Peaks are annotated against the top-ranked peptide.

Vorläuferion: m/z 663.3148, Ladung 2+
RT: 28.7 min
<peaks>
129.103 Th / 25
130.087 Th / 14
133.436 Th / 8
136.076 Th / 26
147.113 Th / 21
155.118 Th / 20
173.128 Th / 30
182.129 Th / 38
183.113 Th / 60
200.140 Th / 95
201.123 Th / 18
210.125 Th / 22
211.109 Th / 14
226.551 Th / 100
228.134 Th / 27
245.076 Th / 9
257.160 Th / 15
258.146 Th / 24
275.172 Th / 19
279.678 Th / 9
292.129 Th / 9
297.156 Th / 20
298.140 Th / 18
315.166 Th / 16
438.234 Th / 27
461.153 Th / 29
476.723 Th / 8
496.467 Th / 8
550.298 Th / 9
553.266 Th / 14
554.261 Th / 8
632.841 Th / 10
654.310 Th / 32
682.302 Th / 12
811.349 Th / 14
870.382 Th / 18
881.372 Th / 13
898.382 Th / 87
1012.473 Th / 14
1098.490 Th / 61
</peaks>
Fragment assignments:
| m/z | ion |
|---|---|
| 147.113 | y1 +K |
| 275.172 | y2 +Q |
| 438.234 | y3 +Y |
| 553.266 | y4 +D |
| 682.302 | y5 +E |
| 811.349 | y6 +E |
| 898.382 | y7 +S |
| 1098.490 | y9 +SL |
| 228.134 | b2 +QV |
| 315.166 | b3 +S |
| 129.103 | y1-H2O |
| 130.087 | y1-NH3 |
| 257.160 | y2-H2O |
| 258.146 | y2-NH3 |
| 210.125 | b2-H2O |
| 211.109 | b2-NH3 |
| 297.156 | b3-H2O |
| 298.140 | b3-NH3 |
| 870.382 | b8-H2O |
| 200.140 | a2 |
| 654.310 | parent-H2O 2+ |
| 173.128 | internal SL-CO |
| 183.113 | internal SL-H2O |
| 201.123 | internal SL |
| 245.076 | internal ED |
| 292.129 | internal YQ |
| 461.153 | internal SEED |
| 136.076 | imm Y |
Peptide candidates:
1. QVSLSEEDYQK - very high, 99%
Mods: none | Formula: C56H88N14O23 | Share of listed intensity explained: 76% | Bonds covered: 9 of 10 | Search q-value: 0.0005 | Protein: NADP-dependent oxidoreductase domain-containing protein (FOMPIDRAFT_1022858, S8EC24) | Neutral mass: 1324.615 Da | Cleavage: one end was not made by the enzyme

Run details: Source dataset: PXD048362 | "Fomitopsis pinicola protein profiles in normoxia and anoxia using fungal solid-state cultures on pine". Organism of origin: Fomitopsis pinicola. The digest was prepared with trypsin. Data acquired on Orbitrap Exploris 480.